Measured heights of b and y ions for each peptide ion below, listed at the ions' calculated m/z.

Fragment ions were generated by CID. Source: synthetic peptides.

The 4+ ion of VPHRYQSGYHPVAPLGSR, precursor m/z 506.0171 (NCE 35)
- [175.119]=0.85 <y1+>
- [197.128]=5.39 <b2+>
- [261.142]=0.33 <b6+++>
- [262.151]=0.46 <y2+>
- [265.158]=5.31 <y5++>
- [290.152]=0.26 <b7+++>
- [300.677]=1.31 <y6++>
- [319.172]=2.58 <y3+>
- [327.180]=0.47 <b5++>
- [334.187]=0.80 <b3+>
- [363.514]=0.51 <b9+++>
- [366.201]=0.70 <y10+++>
- [385.209]=0.93 <y11+++>
- [391.209]=2.27 <b6++>
- [398.737]=32.74 <y8++>
- [409.200]=5.12 <b10+++>
- [414.219]=1.18 <y12+++>
- [432.257]=3.56 <y4+>
- [441.551]=2.10 <b11+++>
- [456.905]=100.00 <y13+++>
- [463.236]=1.72 <b8++>
- [467.267]=0.78 <y9++>
- [474.574]=17.33 <b12+++>
- [490.288]=0.61 <b4+>
- [498.253]=11.82 <b13+++>
- [511.260]=0.14 <y14+++>
- [529.309]=15.00 <y5+>
- [544.767]=1.85 <b9++>
- [548.799]=0.39 <y10++>
- [568.299]=0.87 <b15+++>
- [577.309]=0.66 <y11++>
- [587.306]=0.49 <b16+++>
- [600.346]=26.95 <y6+>
- [608.980]=38.48 <y16+++>
- [613.297]=28.78 <b10++>
- [616.316]=0.69 <b17+++>
- [620.825]=3.92 <y12++>
- [653.352]=0.46 <b5+>
- [661.823]=1.21 <b11++>
- [684.855]=1.30 <y13++>
- [699.415]=1.81 <y7+>
- [711.357]=2.46 <b12++>
- [746.876]=5.07 <b13++>
- [766.386]=0.46 <y14++>
- [781.410]=0.07 <b6+>
- [795.402]=0.09 <b14++>
- [796.468]=1.12 <y8+>
- [880.455]=0.18 <b16++>
- [923.971]=0.09 <b17++>
- [1088.527]=0.76 <b9+>
- [1225.586]=0.03 <b10+>

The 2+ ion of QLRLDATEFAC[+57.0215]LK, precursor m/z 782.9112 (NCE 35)
- [242.150]=4.81 <b2+>
- [260.197]=11.35 <y2+>
- [349.203]=2.85 <b6++>
- [384.191]=4.49 <y6++>
- [398.251]=11.13 <b3+>
- [420.228]=36.40 <y3+>
- [434.715]=2.52 <y7++>
- [464.248]=10.08 <b8++>
- [470.234]=7.88 <y8++>
- [491.265]=26.88 <y4+>
- [511.335]=11.16 <b4+>
- [537.783]=24.98 <b9++>
- [573.301]=20.74 <b10++>
- [584.289]=5.73 <y10++>
- [626.362]=100.00 <b5+>
- [638.333]=68.51 <y5+>
- [653.316]=12.62 <b11++>
- [662.340]=18.24 <y11++>
- [697.399]=39.62 <b6+>
- [709.858]=15.95 <b12++>
- [767.376]=28.17 <y6+>
- [798.447]=14.79 <b7+>
- [868.423]=21.09 <y7+>
- [927.489]=91.65 <b8+>
- [939.460]=91.11 <y8+>
- [1054.487]=17.30 <y9+>
- [1074.558]=36.13 <b9+>
- [1145.595]=68.90 <b10+>
- [1167.571]=19.98 <y10+>
- [1305.626]=44.92 <b11+>
- [1323.673]=3.41 <y11+>
- [1418.710]=42.36 <b12+>
- [1436.757]=9.43 <y12+>

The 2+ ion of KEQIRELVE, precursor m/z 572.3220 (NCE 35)
- [247.129]=5.02 <y2+>
- [250.147]=0.08 <b4++>
- [258.145]=4.36 <b2+>
- [323.182]=0.22 <y5++>
- [328.198]=1.24 <b5++>
- [360.213]=0.37 <y3+>
- [379.724]=0.09 <y6++>
- [386.203]=0.98 <b3+>
- [392.719]=2.96 <b6++>
- [449.261]=18.96 <b7++>
- [498.795]=100.00 <b8++>
- [499.287]=100.00 <b4+>
- [645.357]=9.45 <y5+>
- [655.389]=5.27 <b5+>
- [758.441]=9.30 <y6+>
- [784.431]=6.76 <b6+>
- [886.499]=22.25 <y7+>
- [897.515]=11.79 <b7+>
- [996.584]=11.68 <b8+>
- [1015.542]=33.01 <y8+>

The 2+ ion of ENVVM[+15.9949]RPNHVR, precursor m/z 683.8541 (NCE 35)
- [244.093]=3.06 <b2+>
- [274.187]=4.03 <y2+>
- [343.161]=3.69 <b3+>
- [373.187]=0.17 <b6++>
- [389.725]=3.53 <y6++>
- [411.246]=6.90 <y3+>
- [442.230]=1.96 <b4+>
- [463.243]=0.74 <y7++>
- [512.777]=1.50 <y8++>
- [525.289]=4.03 <y4+>
- [547.264]=3.11 <b9++>
- [562.311]=3.44 <y9++>
- [589.265]=5.92 <b5+>
- [596.798]=5.52 <b10++>
- [619.333]=100.00 <y10++>
- [622.342]=53.17 <y5+>
- [745.366]=11.90 <b6+>
- [778.443]=1.82 <y6+>
- [842.419]=0.69 <b7+>
- [925.478]=1.11 <y7+>
- [956.462]=5.31 <b8+>
- [1093.521]=4.85 <b9+>
- [1123.615]=0.14 <y9+>
- [1192.589]=25.39 <b10+>

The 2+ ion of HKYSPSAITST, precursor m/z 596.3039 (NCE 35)
- [207.098]=5.47 <y2+>
- [266.161]=8.33 <b2+>
- [307.158]=0.24 <b5++>
- [308.145]=11.83 <y3+>
- [386.193]=5.98 <b7++>
- [421.229]=3.96 <y4+>
- [429.224]=10.68 <b3+>
- [442.735]=32.45 <b8++>
- [492.266]=2.64 <y5+>
- [493.259]=76.56 <b9++>
- [516.257]=13.23 <b4+>
- [527.774]=54.49 <y10++>
- [536.775]=67.14 <b10++>
- [613.309]=1.20 <b5+>
- [676.351]=19.89 <y7+>
- [700.341]=5.03 <b6+>
- [763.383]=4.39 <y8+>
- [771.378]=22.52 <b7+>
- [884.462]=100.00 <b8+>
- [926.447]=13.72 <y9+>
- [985.510]=21.91 <b9+>
- [1054.542]=5.42 <y10+>
- [1072.542]=1.17 <b10+>

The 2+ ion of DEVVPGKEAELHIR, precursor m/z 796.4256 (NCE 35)
- [245.077]=12.54 <b2+>
- [288.203]=1.48 <y2+>
- [344.145]=24.63 <b3+>
- [363.195]=0.07 <b7++>
- [425.262]=4.59 <y3+>
- [427.716]=0.18 <b8++>
- [434.238]=0.15 <y7++>
- [443.214]=5.66 <b4+>
- [463.235]=0.05 <b9++>
- [498.285]=1.89 <y8++>
- [526.796]=3.53 <y9++>
- [527.756]=0.29 <b10++>
- [538.346]=11.49 <y4+>
- [540.266]=0.98 <b5+>
- [575.322]=68.21 <y10++>
- [584.298]=0.11 <b11++>
- [597.288]=0.16 <b6+>
- [624.857]=22.36 <y11++>
- [652.828]=0.40 <b12++>
- [667.389]=4.71 <y5+>
- [674.391]=10.32 <y12++>
- [709.370]=0.45 <b13++>
- [725.383]=3.06 <b7+>
- [738.426]=20.95 <y6+>
- [738.912]=20.95 <y13++>
- [854.425]=1.82 <b8+>
- [867.468]=19.27 <y7+>
- [925.463]=0.62 <b9+>
- [995.563]=2.80 <y8+>
- [1052.585]=7.08 <y9+>
- [1054.505]=3.31 <b10+>
- [1149.637]=100.00 <y10+>
- [1167.589]=0.52 <b11+>
- [1248.706]=3.28 <y11+>
- [1304.648]=0.99 <b12+>
- [1347.774]=0.31 <y12+>
- [1417.732]=1.81 <b13+>
- [1476.817]=0.01 <y13+>

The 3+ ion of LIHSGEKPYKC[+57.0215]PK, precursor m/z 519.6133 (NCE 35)
- [226.137]=0.92 <b4++>
- [227.175]=4.22 <b2+>
- [244.166]=1.52 <y2+>
- [266.649]=0.53 <y4++>
- [319.169]=0.24 <b6++>
- [348.181]=1.09 <y5++>
- [364.234]=15.83 <b3+>
- [383.216]=2.09 <b7++>
- [396.707]=19.80 <y6++>
- [404.196]=1.98 <y3+>
- [451.266]=4.12 <b4+>
- [460.755]=25.51 <y7++>
- [508.288]=34.74 <b5+>
- [525.276]=0.14 <y8++>
- [532.291]=1.20 <y4+>
- [553.787]=7.12 <y9++>
- [577.322]=1.24 <b10++>
- [597.303]=47.49 <y10++>
- [637.330]=12.02 <b6+>
- [657.337]=18.38 <b11++>
- [665.832]=100.00 <y11++>
- [695.354]=1.82 <y5+>
- [705.864]=2.34 <b12++>
- [722.374]=4.99 <y12++>
- [765.425]=4.05 <b7+>
- [792.407]=6.84 <y6+>
- [920.502]=0.39 <y7+>
- [1025.542]=0.08 <b9+>
- [1049.545]=0.08 <y8+>
- [1106.566]=0.46 <y9+>
- [1313.667]=0.10 <b11+>

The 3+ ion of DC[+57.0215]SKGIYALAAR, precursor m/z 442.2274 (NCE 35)
- [159.100]=0.88 <y3++>
- [175.119]=4.96 <y1+>
- [215.642]=10.13 <y4++>
- [246.100]=17.58 <b4++>
- [246.156]=17.58 <y2+>
- [251.161]=10.89 <y5++>
- [274.610]=0.04 <b5++>
- [276.065]=9.24 <b2+>
- [317.193]=100.00 <y3+>
- [331.152]=2.74 <b6++>
- [332.692]=24.57 <y6++>
- [363.097]=1.86 <b3+>
- [389.235]=2.66 <y7++>
- [412.684]=23.60 <b7++>
- [417.745]=2.03 <y8++>
- [430.277]=68.75 <y4+>
- [448.203]=9.06 <b8++>
- [481.793]=3.96 <y9++>
- [491.192]=10.19 <b4+>
- [501.314]=41.02 <y5+>
- [504.745]=39.38 <b9++>
- [525.309]=46.75 <y10++>
- [540.263]=13.46 <b10++>
- [548.213]=1.68 <b5+>
- [575.782]=1.68 <b11++>
- [605.324]=3.82 <y11++>
- [661.297]=23.40 <b6+>
- [664.378]=9.93 <y6+>
- [777.462]=0.11 <y7+>
- [824.361]=10.33 <b7+>
- [834.483]=0.53 <y8+>
- [895.398]=18.47 <b8+>
- [1008.482]=0.26 <b9+>

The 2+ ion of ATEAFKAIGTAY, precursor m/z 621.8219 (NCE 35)
- [182.081]=11.03 <y1+>
- [253.118]=21.41 <y2+>
- [302.135]=3.34 <b3+>
- [354.166]=4.81 <y3+>
- [360.190]=0.65 <b7++>
- [362.205]=0.68 <y7++>
- [373.172]=8.46 <b4+>
- [411.187]=55.76 <y4+>
- [416.732]=3.05 <b8++>
- [445.243]=1.53 <b9++>
- [471.258]=2.36 <y9++>
- [495.766]=7.41 <b10++>
- [520.240]=12.90 <b5+>
- [524.271]=10.81 <y5+>
- [531.285]=48.78 <b11++>
- [535.779]=10.99 <y10++>
- [586.303]=6.13 <y11++>
- [595.309]=6.79 <y6+>
- [648.335]=2.63 <b6+>
- [719.372]=9.78 <b7+>
- [723.404]=18.58 <y7+>
- [832.456]=100.00 <b8+>
- [870.472]=19.93 <y8+>
- [889.478]=7.86 <b9+>
- [941.509]=11.19 <y9+>
- [990.525]=19.13 <b10+>
- [1061.563]=16.39 <b11+>
- [1070.552]=6.37 <y10+>

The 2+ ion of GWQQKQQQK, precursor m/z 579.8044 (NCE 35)
- [244.108]=6.11 <b2+>
- [266.148]=0.31 <y4++>
- [275.171]=13.50 <y2+>
- [330.195]=5.32 <y5++>
- [372.167]=5.10 <b3+>
- [394.225]=2.82 <y6++>
- [403.230]=60.64 <y3+>
- [458.254]=4.97 <y7++>
- [500.225]=11.73 <b4+>
- [531.289]=4.59 <y4+>
- [628.320]=3.59 <b5+>
- [659.383]=2.34 <y5+>
- [756.379]=100.00 <b6+>
- [787.442]=2.58 <y6+>
- [884.437]=7.48 <b7+>
- [915.501]=1.86 <y7+>
- [1012.496]=15.58 <b8+>